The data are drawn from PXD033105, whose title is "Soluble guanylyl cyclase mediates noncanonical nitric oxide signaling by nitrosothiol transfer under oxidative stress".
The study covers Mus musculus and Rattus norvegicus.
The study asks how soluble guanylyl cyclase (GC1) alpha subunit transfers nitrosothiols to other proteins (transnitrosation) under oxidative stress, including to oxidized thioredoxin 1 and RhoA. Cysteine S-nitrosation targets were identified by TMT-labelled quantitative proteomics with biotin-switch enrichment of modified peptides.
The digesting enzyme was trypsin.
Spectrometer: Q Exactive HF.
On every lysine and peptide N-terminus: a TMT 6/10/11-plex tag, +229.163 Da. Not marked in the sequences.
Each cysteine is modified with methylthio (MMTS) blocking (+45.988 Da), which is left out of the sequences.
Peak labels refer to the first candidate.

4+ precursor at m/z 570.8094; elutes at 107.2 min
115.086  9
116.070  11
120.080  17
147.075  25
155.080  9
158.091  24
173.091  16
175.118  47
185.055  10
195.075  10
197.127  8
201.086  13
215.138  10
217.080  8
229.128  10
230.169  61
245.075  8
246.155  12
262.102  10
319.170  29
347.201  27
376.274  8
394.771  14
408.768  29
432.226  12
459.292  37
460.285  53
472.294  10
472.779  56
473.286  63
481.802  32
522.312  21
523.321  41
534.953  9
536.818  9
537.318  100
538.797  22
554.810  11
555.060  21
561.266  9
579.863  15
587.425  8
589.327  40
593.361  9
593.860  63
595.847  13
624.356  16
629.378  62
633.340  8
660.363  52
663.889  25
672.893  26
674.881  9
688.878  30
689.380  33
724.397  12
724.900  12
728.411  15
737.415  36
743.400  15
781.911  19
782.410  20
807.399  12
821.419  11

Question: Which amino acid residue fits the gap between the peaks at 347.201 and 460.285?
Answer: Gap of 113.084 observed, consistent with residue mass 113.084 for leucine or isoleucine (L/I).

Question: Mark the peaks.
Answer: 155.08 is int. TA-H2O, 158.09 is y1-NH3+, 173.09 is int. TA, 175.12 is y1+, 197.13 is int. LT-H2O, 201.09 is int. AE, 215.14 is int. LT, 217.08 is int. SE, 229.13 is y2-NH3+, 230.17 is tag ion, 246.16 is y2+, 347.20 is y3+, 408.77 is b3++, 460.29 is y4+, 473.29 is b4++, 537.32 is b5++, 554.81 is prec-CH4SO++++, 555.06 is prec-CH4SO++++ isotope, 587.43 is b1+, 589.33 is y5+, 593.86 is b6++, 629.38 is b7++, 660.36 is y6+, 663.89 is b8-H2O++, 672.89 is b8++, 728.41 is b9-H2O++, 737.42 is b9++, 743.40 is y7-CH4SO+, 807.40 is y7+

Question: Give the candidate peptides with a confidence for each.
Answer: KTQEQLASEM(+15.99)AELTAR (prob. 0.99)

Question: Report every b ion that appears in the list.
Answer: b1, b3, b4, b5, b6, b7, b8 and b9.

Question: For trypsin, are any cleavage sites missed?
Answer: Missed cleavages: 1; C-terminal to K1.

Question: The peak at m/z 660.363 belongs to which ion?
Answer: The signal at m/z 660.363 is annotated y6+: the last 6 residues (AELTAR), charge 1+.

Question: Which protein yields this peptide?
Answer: Moesin (Msn, P26041, Mus musculus), residues 412 to 427; the same sequence is also encoded elsewhere (other genes: 1).